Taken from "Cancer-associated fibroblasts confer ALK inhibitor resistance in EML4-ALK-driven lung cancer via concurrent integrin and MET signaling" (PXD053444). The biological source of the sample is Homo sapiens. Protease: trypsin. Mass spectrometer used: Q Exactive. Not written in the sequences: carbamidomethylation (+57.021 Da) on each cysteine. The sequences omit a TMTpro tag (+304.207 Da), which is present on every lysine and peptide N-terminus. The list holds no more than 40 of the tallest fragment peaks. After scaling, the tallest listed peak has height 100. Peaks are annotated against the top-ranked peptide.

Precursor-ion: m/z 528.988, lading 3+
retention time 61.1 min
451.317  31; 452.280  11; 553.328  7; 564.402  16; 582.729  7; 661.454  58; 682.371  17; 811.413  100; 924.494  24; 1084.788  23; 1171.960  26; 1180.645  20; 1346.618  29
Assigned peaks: y1 451.317, y2 564.402, y3 661.454, b1 452.280, b2 553.328, b3 682.371, b4 811.413, b5 924.494
What it could be:
  FTEEIPLK	confident
Cleavages seen: 7 of 7 | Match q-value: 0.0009 | Taxon: Homo sapiens | Observed mass: 1583.942 Da